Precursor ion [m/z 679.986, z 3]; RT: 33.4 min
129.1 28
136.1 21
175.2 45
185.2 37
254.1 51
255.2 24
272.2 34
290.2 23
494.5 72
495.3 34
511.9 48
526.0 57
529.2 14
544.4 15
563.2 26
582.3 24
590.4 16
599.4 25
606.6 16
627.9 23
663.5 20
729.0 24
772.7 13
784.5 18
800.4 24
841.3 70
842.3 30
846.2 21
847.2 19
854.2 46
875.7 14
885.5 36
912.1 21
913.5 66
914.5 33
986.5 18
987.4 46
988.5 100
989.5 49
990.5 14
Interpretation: GSAMSRPIIHFGSDYEDR
ID confidence: firm, 99%
Alternatives: nothing close
Mods: none; Theoretical neutral mass: 2036.9374 Da; Explained intensity: 53%; Bond coverage: 9 of 17; From protein: Major prion protein (PRNP, P04156); Location: 131-148; Protein's organism: Homo sapiens
Fragment annotation: 988.5 y8; 841.3 y7; 913.5 b9; 526.0 b10^2; 989.5 y8+i; 175.2 y1; 914.5 b9+i; 842.3 y7+i; 563.2 y9^2; 599.4 b11^2; 800.4 b8; 582.3 y4; 729.0 b14^2; 290.2 y2; 627.9 b12^2; 136.1 immonium Y; 912.1 y15^2; 784.5 y6; 590.4 b11-H2O^2 or b6

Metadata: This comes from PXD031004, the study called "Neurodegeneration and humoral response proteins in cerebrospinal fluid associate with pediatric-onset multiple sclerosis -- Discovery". Origin (species): Homo sapiens. The sample: material: cerebrospinal fluid; time: first demyelinating attack. The proteins had been digested by trypsin. The instrument used was Orbitrap Fusion. Expect fragment mass errors of up to 0.5 m/z.